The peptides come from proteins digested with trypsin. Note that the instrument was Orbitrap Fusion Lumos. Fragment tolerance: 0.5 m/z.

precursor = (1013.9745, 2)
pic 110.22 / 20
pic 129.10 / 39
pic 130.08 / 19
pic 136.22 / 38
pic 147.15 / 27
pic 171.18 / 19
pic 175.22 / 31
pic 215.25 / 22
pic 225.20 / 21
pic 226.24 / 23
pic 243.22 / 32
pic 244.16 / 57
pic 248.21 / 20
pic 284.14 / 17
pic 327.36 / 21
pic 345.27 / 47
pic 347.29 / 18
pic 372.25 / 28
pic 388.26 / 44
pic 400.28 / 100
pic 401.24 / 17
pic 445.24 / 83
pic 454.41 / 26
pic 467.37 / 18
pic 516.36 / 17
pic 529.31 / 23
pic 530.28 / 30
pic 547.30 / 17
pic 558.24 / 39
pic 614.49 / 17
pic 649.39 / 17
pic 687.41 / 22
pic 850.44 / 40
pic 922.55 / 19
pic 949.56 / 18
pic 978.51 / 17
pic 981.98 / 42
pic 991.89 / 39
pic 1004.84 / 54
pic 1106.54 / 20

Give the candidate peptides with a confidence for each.
[Gln->pyro-Glu]-QLYGLYEAQQYSAEPQR, 0.99

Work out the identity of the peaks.
Imm-Y	136.22
y1	175.22
b2	225.20
b3	388.26
y3	400.28
y3 13C	401.24
b4	445.24
y4	529.31
b5	558.24
y6	687.41
y7 or b7	850.44
y16-H2O++	949.56
y8	978.51
precursor-H2O++	1004.84
y9	1106.54

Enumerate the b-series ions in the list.
b2, b3, b4 and b5.

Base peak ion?
m/z 400.28 is y3: the last 3 residues (PQR), charge 1+.

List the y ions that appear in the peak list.
y1, y3, y4, y6, y8 and y9.

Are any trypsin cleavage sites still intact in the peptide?
The peptide contains none.